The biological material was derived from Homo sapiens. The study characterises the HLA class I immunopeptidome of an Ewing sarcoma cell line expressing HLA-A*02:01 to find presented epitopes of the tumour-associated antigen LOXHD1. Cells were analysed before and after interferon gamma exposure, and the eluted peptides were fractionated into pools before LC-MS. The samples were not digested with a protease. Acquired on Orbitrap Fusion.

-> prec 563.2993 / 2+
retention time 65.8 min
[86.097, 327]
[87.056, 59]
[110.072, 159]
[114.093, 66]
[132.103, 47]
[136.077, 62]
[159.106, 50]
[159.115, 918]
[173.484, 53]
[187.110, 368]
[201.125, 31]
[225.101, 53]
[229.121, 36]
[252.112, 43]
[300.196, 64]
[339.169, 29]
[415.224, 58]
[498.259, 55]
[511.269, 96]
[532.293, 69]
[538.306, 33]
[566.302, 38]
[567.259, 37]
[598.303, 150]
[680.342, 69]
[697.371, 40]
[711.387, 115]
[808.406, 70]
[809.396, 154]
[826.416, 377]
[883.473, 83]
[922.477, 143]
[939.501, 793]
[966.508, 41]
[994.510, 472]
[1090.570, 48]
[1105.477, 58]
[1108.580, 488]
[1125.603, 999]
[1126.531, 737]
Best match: SVLDLSHNQL (confident)
Theoretical neutral mass: 1124.5826 Da; Matched intensity: 74%; Backbone bonds with an ion: 6 of 9; Protein: Protein flightless-1 homolog (FLII, Q13045); Measured neutral mass: 1124.584 Da; Stretches of unproven order: S1-V2, H7-Q9
Ion assignments:
mz,ion
1125.603,parent
159.115,a2
939.501,y8
994.510,b9
826.416,y7
187.110,b2
86.097,L/I immonium
110.072,H immonium
809.396,y7-NH3
598.303,y5
922.477,y8-NH3
711.387,y6
511.269,y4
808.406,y7-H2O
114.093,y1-H2O
300.196,b3
87.056,N immonium
415.224,b4
225.101,int SH
132.103,y1
252.112,int HN
966.508,a9
229.121,int LD
201.125,int LS